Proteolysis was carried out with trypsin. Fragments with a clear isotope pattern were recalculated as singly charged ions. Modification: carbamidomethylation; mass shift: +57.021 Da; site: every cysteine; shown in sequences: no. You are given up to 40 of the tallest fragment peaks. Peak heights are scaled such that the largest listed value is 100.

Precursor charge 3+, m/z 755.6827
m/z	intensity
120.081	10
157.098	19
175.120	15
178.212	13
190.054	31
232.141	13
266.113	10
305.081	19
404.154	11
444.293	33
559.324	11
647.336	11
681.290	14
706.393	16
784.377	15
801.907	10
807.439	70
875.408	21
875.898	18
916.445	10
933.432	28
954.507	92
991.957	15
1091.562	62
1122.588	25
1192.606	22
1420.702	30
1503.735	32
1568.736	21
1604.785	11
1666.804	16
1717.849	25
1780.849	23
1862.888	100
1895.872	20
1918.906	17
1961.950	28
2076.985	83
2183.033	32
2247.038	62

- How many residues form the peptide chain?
  Length: 20 residues.

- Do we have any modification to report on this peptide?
  Yes, this peptide carries oxidation on M8.

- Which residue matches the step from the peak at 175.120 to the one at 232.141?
  Between the peaks lies a gap of 57.021, matching glycine (G), for which the residue mass is 57.021.

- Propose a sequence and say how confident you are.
  QGPSDNVM[Oxidation]NNTHFTFDLVGR, probability 99%

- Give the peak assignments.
  120.081 (imm F), 157.098 (int(VG)), 175.120 (y1), 232.141 (y2), 266.113 (b3-17), 444.293 (y4), 559.324 (y5), 681.290 (b7-17), 706.393 (y6), 784.377 (y13^2), 807.439 (y7), 954.507 (y8), 991.957 (y17^2), 1091.562 (y9), 1192.606 (y10), 1420.702 (y12), 1503.735 (y13-64), 1666.804 (y14), 1780.849 (y15), 1895.872 (y16), 1918.906 (y17-64)

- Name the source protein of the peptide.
  Saccharopine dehydrogenase-like oxidoreductase (LOC113496382, A0A7E5VSQ4, Trichoplusia ni), residues 319 to 338.

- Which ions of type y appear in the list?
  y1, y2, y4, y5, y6, y7, y8, y9, y10, y12, y13, y14, y15, y16 and y17.

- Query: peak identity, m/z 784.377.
  The peak at m/z 784.377 is y13^2: the last 13 residues (MNNTHFTFDLVGR), charge 2+.

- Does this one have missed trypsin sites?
  Missed sites: 0.